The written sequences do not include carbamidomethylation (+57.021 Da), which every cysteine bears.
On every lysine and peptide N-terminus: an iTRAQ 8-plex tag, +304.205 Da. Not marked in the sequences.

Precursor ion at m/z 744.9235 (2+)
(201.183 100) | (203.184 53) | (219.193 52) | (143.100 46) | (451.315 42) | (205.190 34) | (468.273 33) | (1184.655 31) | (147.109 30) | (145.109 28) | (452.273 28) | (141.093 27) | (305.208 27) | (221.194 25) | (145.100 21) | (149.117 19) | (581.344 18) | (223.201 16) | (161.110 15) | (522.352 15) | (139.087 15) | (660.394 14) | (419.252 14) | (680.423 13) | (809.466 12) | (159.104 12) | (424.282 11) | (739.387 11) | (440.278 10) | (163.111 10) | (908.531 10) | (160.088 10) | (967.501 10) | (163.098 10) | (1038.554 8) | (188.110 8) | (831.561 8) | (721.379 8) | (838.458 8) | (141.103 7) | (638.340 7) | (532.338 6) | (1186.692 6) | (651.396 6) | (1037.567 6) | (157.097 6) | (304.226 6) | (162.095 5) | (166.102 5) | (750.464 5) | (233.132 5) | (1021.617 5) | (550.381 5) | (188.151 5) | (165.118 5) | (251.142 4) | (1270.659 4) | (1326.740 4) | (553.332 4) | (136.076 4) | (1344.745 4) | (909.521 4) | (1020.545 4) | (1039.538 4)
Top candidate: FTDAVEAK - 99%
Modifications: only the fixed ones | Formula: C53[13C]14H109N15[15N]2O20 | Theoretical neutral mass: 1487.8445 Da | Explained intensity: 17% | Cleavages seen: 6 of 7 | Protein: Band 7 protein like (MAE_51850, B0JXW9) | Position in protein: 180-187 | Measured neutral mass: 1487.832 Da
Explained peaks:
(201.183 100) (unknown) | (203.184 53) (unknown) | (219.193 52) (unknown) | (143.100 46) (unknown) | (451.315 42) (y1) | (205.190 34) (unknown) | (468.273 33) (unknown) | (1184.655 31) (unknown) | (147.109 30) (unknown) | (145.109 28) (unknown) | (452.273 28) (b1) | (141.093 27) (unknown) | (305.208 27) (unknown) | (221.194 25) (unknown) | (145.100 21) (unknown) | (149.117 19) (unknown) | (581.344 18) (unknown) | (223.201 16) (unknown) | (161.110 15) (unknown) | (522.352 15) (y2) | (139.087 15) (unknown) | (660.394 14) (unknown) | (419.252 14) (unknown) | (680.423 13) (unknown) | (809.466 12) (unknown) | (159.104 12) (unknown) | (424.282 11) (a1) | (739.387 11) (b4) | (440.278 10) (unknown) | (163.111 10) (unknown) | (908.531 10) (unknown) | (160.088 10) (unknown) | (967.501 10) (b6) | (163.098 10) (unknown) | (1038.554 8) (b7) | (188.110 8) (unknown) | (831.561 8) (unknown) | (721.379 8) (b4-H2O) | (838.458 8) (b5) | (141.103 7) (unknown) | (638.340 7) (unknown) | (532.338 6) (unknown) | (1186.692 6) (unknown) | (651.396 6) (y3) | (1037.567 6) (y7) | (157.097 6) (unknown) | (304.226 6) (unknown) | (162.095 5) (unknown) | (166.102 5) (unknown) | (750.464 5) (y4) | (233.132 5) (unknown) | (1021.617 5) (unknown) | (550.381 5) (unknown) | (188.151 5) (unknown) | (165.118 5) (unknown) | (251.142 4) (unknown) | (1270.659 4) (unknown) | (1326.740 4) (unknown) | (553.332 4) (b2) | (136.076 4) (unknown) | (1344.745 4) (unknown) | (909.521 4) (unknown) | (1020.545 4) (b7-H2O) | (1039.538 4) (unknown)

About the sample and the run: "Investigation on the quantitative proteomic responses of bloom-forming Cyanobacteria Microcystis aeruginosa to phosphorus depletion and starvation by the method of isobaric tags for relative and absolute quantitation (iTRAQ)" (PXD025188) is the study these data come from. Source species: Microcystis aeruginosa. Conditions of this sample: strain: FACHB-905; material: cells; medium: BG-11 with varied phosphorus; time: 7 days; mixed conditions: phosphorus 5.4 mg/L (2 replicates), 0.054 mg/L (3 replicates), 0 mg/L (3 replicates); fraction: SCX fraction 7. The proteins were cleaved with trypsin. Fragmentation by HCD; spectra measured on Q Exactive HF.